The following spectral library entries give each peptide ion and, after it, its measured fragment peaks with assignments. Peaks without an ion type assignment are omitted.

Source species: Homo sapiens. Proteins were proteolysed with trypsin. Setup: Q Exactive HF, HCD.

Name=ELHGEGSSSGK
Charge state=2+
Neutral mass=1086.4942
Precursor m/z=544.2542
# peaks
* 129.1024 [189] y1-H2O+
* 130.0863 [82] y1-NH3+
* 147.1127 [151] y1+
* 186.1234 [45] y2-H2O+
* 195.0884 [33] internal HG
* 204.1341 [117] y2+
* 215.1389 [164] a2+
* 251.1497 [61] internal LH
* 291.1661 [76] y3+
* 362.1815 [150] b3-H2O+
* 378.1989 [40] y4+
* 380.1923 [189] b3+
* 414.1835 [53] y9-H2O++
* 419.2024 [30] b4-H2O+
* 423.1905 [1000] y9++
* 479.7334 [76] y10++
* 522.2512 [122] y6+
* 535.2482 [419] p-H2O++
* 548.2464 [39] b5-H2O+
* 651.2904 [70] y7+
* 690.3112 [42] y8-H2O+
* 708.3146 [505] y8+
* 845.3750 [133] y9+
Est. probability: 99%

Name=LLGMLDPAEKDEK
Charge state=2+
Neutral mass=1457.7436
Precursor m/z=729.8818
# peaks
* 129.1023 [95] y1-H2O+
* 130.0867 [51] y1-NH3+
* 147.1127 [90] y1+
* 161.0745 [61] internal GM-CO
* 189.0692 [110] internal GM
* 199.1805 [616] a2+
* 227.1751 [265] b2+
* 229.1192 [36] internal LD
* 258.1451 [129] y2-H2O+
* 276.1553 [155] y2+
* 284.1968 [523] b3+
* 298.1397 [47] internal PAE
* 302.1528 [167] internal LGM
* 360.1616 [28] internal MLD
* 387.2422 [91] a4+
* 391.1820 [65] y3+
* 408.7065 [66] y7++
* 413.1669 [30] internal DPAE
* 415.2372 [149] b4+
* 417.1797 [99] internal GMLD
* 426.2352 [69] internal PAEK
* 519.2781 [135] y4+
* 541.2606 [152] internal PAEKD
* 588.2889 [45] y10++
* 616.7942 [187] y11++
* 643.3502 [57] b6+
* 648.3231 [55] y5+
* 670.3023 [88] internal PAEKDE
* 673.3408 [93] y12++
* 719.3633 [54] y6+
* 798.4028 [65] y7-H2O+
* 816.4103 [1000] y7+
* 931.4365 [278] y8+
* 1044.5205 [251] y9+
* 1175.5619 [38] y10+
* 1183.6046 [52] b11+
* 1232.5874 [392] y11+
* 1345.6754 [30] y12+
Est. probability: 99%

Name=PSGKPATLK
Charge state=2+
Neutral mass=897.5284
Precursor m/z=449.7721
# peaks
* 129.1023 [723] y1-H2O+
* 130.0864 [192] y1-NH3+
* 147.1127 [353] y1+
* 157.0972 [345] a2+
* 185.0919 [224] b2+
* 186.1236 [192] internal GK
* 224.1033 [71] b3-H2O+
* 242.1132 [73] b3+
* 252.1336 [36] internal PAT-H2O
* 260.1966 [116] y2+
* 270.1445 [102] internal PAT
* 273.1559 [73] internal SGK
* 311.1704 [90] b7-H2O++
* 361.2449 [78] y3+
* 367.7140 [40] b8-H2O++
* 370.2086 [222] b4+
* 376.7198 [30] b8++
* 383.2301 [98] internal PATL
* 392.2407 [45] y8-H2O++
* 401.2442 [326] y8++
* 440.7667 [135] p-H2O++
* 511.3223 [109] y5-H2O+
* 529.3344 [775] y5+
* 621.3367 [58] b7-H2O+
* 639.3508 [73] b7+
* 657.4263 [66] y6+
* 696.4458 [33] y7-H2O+
* 714.4510 [458] y7+
* 734.4211 [39] b8-H2O+
* 752.4297 [96] b8+
* 783.4716 [77] y8-H2O+
* 801.4833 [1000] y8+
Est. probability: 99%